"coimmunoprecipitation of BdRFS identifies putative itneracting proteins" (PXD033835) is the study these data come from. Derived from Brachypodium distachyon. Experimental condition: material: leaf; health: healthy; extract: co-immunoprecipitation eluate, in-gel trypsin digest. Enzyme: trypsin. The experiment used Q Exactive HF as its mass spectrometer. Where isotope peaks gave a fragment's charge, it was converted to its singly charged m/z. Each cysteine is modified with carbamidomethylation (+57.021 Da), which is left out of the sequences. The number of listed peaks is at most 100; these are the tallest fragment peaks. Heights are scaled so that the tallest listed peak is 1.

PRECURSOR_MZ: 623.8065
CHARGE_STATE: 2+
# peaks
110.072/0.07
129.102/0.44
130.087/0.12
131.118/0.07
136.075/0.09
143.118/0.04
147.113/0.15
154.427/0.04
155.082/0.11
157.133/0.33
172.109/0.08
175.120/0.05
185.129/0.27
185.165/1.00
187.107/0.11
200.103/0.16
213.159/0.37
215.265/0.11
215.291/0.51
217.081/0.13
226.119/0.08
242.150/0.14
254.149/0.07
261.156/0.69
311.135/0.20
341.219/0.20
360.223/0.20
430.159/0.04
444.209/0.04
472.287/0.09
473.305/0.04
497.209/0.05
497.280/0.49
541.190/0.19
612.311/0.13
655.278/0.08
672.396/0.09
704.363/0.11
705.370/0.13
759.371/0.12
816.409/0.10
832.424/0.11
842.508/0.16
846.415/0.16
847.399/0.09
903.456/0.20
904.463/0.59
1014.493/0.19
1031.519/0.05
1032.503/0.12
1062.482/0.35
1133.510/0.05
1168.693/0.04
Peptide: IASESFDGPRPA [secure]
Mods: none
Calculated mass: 1245.5990 Da
Precursor error: -0.4 ppm
Cleavage: one end was not made by the enzyme
Residues the ladder does not order: S3-E4, G8-R10, P11-A12
Peak assignments: 157.133 [a2]; 185.129 [b2]; 187.107 [y2]; 254.149 [b3-H2O]; 497.280 [y5]; 612.311 [y6]; 759.371 [y7]; 846.415 [y8]; 1062.482 [y10]; 1133.510 [y11]